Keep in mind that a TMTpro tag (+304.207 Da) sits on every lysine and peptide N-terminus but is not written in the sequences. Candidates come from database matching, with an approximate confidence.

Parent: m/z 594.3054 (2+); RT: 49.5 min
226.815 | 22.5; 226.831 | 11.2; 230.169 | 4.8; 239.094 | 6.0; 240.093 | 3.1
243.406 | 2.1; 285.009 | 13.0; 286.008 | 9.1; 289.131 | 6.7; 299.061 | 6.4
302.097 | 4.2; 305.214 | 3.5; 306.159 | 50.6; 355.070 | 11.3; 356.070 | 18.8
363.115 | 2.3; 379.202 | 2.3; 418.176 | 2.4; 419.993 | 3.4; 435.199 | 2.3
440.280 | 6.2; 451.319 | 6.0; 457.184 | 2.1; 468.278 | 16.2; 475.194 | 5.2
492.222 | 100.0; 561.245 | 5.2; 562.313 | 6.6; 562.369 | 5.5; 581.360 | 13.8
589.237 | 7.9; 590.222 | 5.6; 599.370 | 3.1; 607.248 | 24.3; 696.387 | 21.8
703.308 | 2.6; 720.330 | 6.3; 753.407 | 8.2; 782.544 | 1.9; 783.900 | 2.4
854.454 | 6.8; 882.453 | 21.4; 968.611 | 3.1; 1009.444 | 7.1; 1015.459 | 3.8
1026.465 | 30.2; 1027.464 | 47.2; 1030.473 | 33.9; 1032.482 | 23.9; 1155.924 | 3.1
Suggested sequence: YLN[Deamidated]GEMR [firm]
Matched intensity: 51% | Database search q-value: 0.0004 | Observed mass: 1186.596 Da | Residues whose order the peaks leave open: M6-R7
Peak labels: 492.222 y(4), 306.159 y(2), 607.248 y(5), 696.387 b(3), 882.453 b(5), 468.278 b(1), 581.360 b(2), 753.407 b(4), 589.237 y(5)-H2O, 854.454 a(5), 289.131 y(2)-NH3, 720.330 y(6), 440.280 a(1), 590.222 y(5)-NH3, 475.194 y(4)-NH3, 302.097 internal N[Deamidated]GE, 305.214 whole tag, 703.308 y(6)-NH3, 418.176 y(3)-NH3, 435.199 y(3)

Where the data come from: The protease here was trypsin. Spectra were acquired on Orbitrap Fusion Lumos.